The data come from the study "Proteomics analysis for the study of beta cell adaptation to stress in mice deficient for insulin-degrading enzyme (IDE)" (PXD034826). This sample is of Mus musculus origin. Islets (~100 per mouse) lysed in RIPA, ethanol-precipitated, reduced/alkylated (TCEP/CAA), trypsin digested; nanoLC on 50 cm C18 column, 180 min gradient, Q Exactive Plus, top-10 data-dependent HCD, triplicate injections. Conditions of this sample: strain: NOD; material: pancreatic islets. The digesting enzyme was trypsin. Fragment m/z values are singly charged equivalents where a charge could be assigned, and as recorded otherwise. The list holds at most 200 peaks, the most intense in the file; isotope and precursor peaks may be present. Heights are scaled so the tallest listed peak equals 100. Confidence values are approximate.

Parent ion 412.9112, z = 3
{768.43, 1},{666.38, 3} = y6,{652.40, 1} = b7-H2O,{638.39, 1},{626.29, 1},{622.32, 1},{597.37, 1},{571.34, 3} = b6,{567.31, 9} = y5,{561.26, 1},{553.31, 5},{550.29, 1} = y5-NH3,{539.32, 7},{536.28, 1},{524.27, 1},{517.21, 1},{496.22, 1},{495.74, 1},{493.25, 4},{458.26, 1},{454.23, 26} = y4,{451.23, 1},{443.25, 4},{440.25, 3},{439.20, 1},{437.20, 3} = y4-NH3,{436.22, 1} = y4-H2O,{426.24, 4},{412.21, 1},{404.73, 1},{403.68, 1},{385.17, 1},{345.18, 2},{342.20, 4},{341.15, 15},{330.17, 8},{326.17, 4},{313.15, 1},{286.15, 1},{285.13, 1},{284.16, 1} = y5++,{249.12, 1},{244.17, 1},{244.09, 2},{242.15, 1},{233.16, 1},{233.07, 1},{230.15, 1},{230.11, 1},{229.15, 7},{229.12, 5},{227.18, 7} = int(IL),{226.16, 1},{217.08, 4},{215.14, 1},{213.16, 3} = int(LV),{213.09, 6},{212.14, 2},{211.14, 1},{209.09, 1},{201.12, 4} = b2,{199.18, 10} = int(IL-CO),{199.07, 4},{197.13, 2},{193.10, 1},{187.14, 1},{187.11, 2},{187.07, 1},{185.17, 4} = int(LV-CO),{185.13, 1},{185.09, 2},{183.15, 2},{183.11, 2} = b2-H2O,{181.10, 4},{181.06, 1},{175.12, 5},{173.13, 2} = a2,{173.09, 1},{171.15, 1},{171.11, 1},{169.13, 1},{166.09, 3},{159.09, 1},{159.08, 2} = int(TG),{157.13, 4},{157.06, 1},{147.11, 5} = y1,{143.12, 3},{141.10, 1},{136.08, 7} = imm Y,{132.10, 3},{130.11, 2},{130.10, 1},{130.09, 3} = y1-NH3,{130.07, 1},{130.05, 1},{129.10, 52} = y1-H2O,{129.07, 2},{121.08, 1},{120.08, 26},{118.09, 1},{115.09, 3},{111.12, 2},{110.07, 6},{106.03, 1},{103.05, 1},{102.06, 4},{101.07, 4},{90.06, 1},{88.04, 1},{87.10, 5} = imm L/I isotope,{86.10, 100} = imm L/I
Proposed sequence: SILVTGVIYGSK, very likely
Mods: none
Molecular formula: C57H97N13O17
Mass error: -0.6 ppm
Bonds covered: 5 of 11
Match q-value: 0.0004
Protein match: Uncharacterized protein (Q3TNU6)
Taxon: Mus musculus
Observed mass: 1235.712 Da
Residues the ladder does not order: S1-I2, L3-G6, Y9-S11